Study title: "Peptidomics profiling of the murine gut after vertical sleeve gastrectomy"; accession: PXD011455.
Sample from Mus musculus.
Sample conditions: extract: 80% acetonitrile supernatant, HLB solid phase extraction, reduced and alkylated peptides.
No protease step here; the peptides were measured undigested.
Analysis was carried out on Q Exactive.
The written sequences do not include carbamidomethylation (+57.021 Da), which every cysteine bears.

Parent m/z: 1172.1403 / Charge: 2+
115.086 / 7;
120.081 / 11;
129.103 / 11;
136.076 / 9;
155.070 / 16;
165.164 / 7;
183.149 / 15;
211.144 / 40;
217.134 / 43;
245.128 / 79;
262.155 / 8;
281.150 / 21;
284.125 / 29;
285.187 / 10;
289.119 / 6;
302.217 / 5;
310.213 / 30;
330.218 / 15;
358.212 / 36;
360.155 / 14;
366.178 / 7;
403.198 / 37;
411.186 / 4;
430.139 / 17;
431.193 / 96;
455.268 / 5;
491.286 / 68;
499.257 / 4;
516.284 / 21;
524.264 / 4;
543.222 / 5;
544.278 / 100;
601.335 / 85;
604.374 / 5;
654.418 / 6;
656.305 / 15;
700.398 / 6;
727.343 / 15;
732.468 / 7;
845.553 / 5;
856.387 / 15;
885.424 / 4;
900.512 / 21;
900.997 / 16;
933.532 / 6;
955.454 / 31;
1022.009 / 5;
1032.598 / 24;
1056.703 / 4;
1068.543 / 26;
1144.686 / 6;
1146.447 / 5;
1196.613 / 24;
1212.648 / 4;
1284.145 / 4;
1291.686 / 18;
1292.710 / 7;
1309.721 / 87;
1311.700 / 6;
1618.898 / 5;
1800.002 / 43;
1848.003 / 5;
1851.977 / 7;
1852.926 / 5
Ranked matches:
* ADPFIPCGDLLAEVLKIPLVY, high
Modifications: only the fixed ones
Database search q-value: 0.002
Protein's organism: Mus musculus
Neutral mass: 2342.266 Da
Order not shown by the fragments: A1-P3, P6-V14, P18-L19, V20-Y21
Matched peaks: 281.150 = y2 | 491.286 = y4 | 604.374 = y5 | 732.468 = y6 | 845.553 = y7 | 1800.002 = y16 | 900.512 = y16++ | 284.125 = b3 | 431.193 = b4 | 544.278 = b5 | 403.198 = a4 | 516.284 = a5 | 310.213 = internal PLV | 358.212 = internal PFI | 360.155 = internal DPF | 430.139 = internal PCGD | 455.268 = internal PFIP | 543.222 = internal PCGDL | 656.305 = internal PCGDLL | 120.081 = imm F | 136.076 = imm Y